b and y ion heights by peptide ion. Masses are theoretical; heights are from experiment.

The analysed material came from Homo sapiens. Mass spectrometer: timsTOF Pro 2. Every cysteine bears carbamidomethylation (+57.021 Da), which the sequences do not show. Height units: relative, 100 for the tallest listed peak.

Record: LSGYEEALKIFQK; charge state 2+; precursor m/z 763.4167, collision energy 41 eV
201.123 (31) (b(2)+)
258.145 (60) (b(3)+)
421.208 (80) (b(4)+)
422.240 (40) (y(3)+)
535.324 (100) (y(4)+)
550.251 (26) (b(5)+)
663.419 (24) (y(5)+)
679.293 (42) (b(6)+)
750.330 (61) (b(7)+)
776.503 (44) (y(6)+)
847.540 (17) (y(7)+)
863.415 (47) (b(8)+)
976.583 (29) (y(8)+)
991.509 (48) (b(9)+)
1104.594 (48) (b(10)+)
1105.625 (69) (y(9)+)
1251.662 (41) (b(11)+)
1268.688 (50) (y(10)+)
1325.710 (55) (y(11)+)

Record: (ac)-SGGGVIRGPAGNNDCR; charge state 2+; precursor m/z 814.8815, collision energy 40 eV
301.114 (56) (b(4)+)
335.150 (59) (y(2)+)
400.183 (54) (b(5)+)
450.177 (69) (y(3)+)
513.267 (65) (b(6)+)
669.368 (21) (b(7)+)
903.374 (62) (y(8)+)
960.395 (100) (y(9)+)
1179.587 (94) (b(13)+)
1294.613 (38) (b(14)+)
1454.644 (63) (b(15)+)

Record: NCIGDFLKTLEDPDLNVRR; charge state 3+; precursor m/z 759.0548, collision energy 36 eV
275.081 (100) (b(2)+)
388.165 (43) (b(3)+)
435.251 (89) (y(7)++)
492.765 (52) (y(8)++)
560.213 (28) (b(5)+)
613.828 (59) (y(10)++)
657.415 (49) (y(5)+)
664.352 (58) (y(11)++)
784.941 (41) (y(13)++)
858.476 (39) (y(14)++)
869.495 (38) (y(7)+)
915.989 (22) (y(15)++)
944.500 (36) (y(16)++)
1001.042 (60) (y(17)++)
1081.057 (49) (y(18)++)
1406.662 (47) (b(12)+)
1618.742 (15) (b(14)+)

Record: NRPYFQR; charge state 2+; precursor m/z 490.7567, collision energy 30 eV
271.151 (52) (b(2)+)
303.178 (55) (y(2)+)
450.246 (87) (y(3)+)
531.267 (33) (b(4)+)
613.309 (25) (y(4)+)
678.336 (27) (b(5)+)
710.362 (100) (y(5)+)
806.394 (76) (b(6)+)
866.463 (16) (y(6)+)

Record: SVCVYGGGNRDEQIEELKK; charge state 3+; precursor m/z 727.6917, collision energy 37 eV
275.208 (29) (y(2)+)
347.138 (31) (b(3)+)
446.207 (57) (b(4)+)
517.334 (33) (y(4)+)
609.270 (33) (b(5)+)
646.377 (28) (y(5)+)
729.881 (61) (y(12)++)
758.392 (57) (y(13)++)
759.461 (24) (y(6)+)
786.902 (100) (y(14)++)
868.434 (64) (y(15)++)
917.968 (39) (y(16)++)
997.984 (82) (y(17)++)
1016.562 (25) (y(8)+)
1294.548 (13) (b(12)+)

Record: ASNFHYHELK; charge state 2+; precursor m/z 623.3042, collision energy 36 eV
260.197 (100) (y(2)+)
526.298 (52) (y(4)+)
689.362 (61) (y(5)+)
720.310 (70) (b(6)+)
826.421 (82) (y(6)+)
973.489 (45) (y(7)+)
986.411 (70) (b(8)+)
1087.532 (90) (y(8)+)
1099.496 (33) (b(9)+)

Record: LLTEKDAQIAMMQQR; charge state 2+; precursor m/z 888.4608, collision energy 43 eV
303.178 (72) (y(2)+)
431.236 (65) (y(3)+)
585.361 (46) (b(5)+)
693.317 (35) (y(5)+)
700.388 (68) (b(6)+)
764.354 (100) (y(6)+)
771.425 (33) (b(7)+)
877.438 (24) (y(7)+)
899.483 (65) (b(8)+)
1005.497 (40) (y(8)+)
1012.567 (62) (b(9)+)
1076.534 (94) (y(9)+)
1191.561 (41) (y(10)+)
1214.645 (52) (b(11)+)
1319.656 (46) (y(11)+)

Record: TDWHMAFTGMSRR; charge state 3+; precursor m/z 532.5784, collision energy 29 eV
303.661 (61) (y(5)++)
403.161 (32) (b(3)+)
463.237 (44) (y(8)++)
528.758 (100) (y(9)++)
540.220 (25) (b(4)+)
549.293 (3) (y(4)+)
597.287 (86) (y(10)++)
606.314 (24) (y(5)+)
671.261 (19) (b(5)+)
690.327 (35) (y(11)++)
711.308 (16) (b(12)++)
742.298 (20) (b(6)+)
747.840 (22) (y(12)++)
854.430 (8) (y(7)+)
889.366 (26) (b(7)+)
925.467 (21) (y(8)+)
1056.508 (22) (y(9)+)

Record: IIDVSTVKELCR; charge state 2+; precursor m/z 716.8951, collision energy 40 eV
227.175 (60) (b(2)+)
342.202 (38) (b(3)+)
441.271 (44) (b(4)+)
448.234 (69) (y(3)+)
577.276 (54) (y(4)+)
629.350 (42) (b(6)+)
705.371 (64) (y(5)+)
728.419 (33) (b(7)+)
804.440 (35) (y(6)+)
905.487 (52) (y(7)+)
985.556 (44) (b(9)+)
992.519 (100) (y(8)+)
1091.588 (45) (y(9)+)
1206.615 (52) (y(10)+)
1258.671 (15) (b(11)+)
1319.699 (17) (y(11)+)

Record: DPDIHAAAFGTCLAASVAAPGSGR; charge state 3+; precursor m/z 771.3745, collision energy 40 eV
237.127 (78) (y(5)++)
473.247 (45) (y(5)+)
544.284 (9) (y(6)+)
615.321 (95) (y(7)+)
649.294 (55) (b(6)+)
685.314 (38) (b(13)++)
714.389 (35) (y(8)+)
756.351 (54) (b(15)++)
791.368 (100) (b(8)+)
801.421 (71) (y(9)+)
872.458 (26) (y(10)+)
938.437 (90) (b(9)+)
943.496 (44) (y(11)+)
995.458 (89) (b(10)+)
1056.580 (85) (y(12)+)
1096.506 (33) (b(11)+)
1256.536 (33) (b(12)+)
1440.658 (89) (b(14)+)

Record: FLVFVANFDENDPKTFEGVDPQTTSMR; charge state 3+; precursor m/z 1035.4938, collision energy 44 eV
261.160 (54) (b(2)+)
360.228 (71) (b(3)+)
494.239 (58) (y(4)+)
507.297 (100) (b(4)+)
606.365 (39) (b(5)+)
677.402 (81) (b(6)+)
820.398 (38) (y(7)+)
847.414 (94) (y(15)++)
1083.984 (59) (y(19)++)
1143.042 (66) (b(20)++)
1214.540 (18) (y(21)++)
1250.058 (37) (y(22)++)
1299.593 (42) (y(23)++)
1465.681 (50) (b(26)++)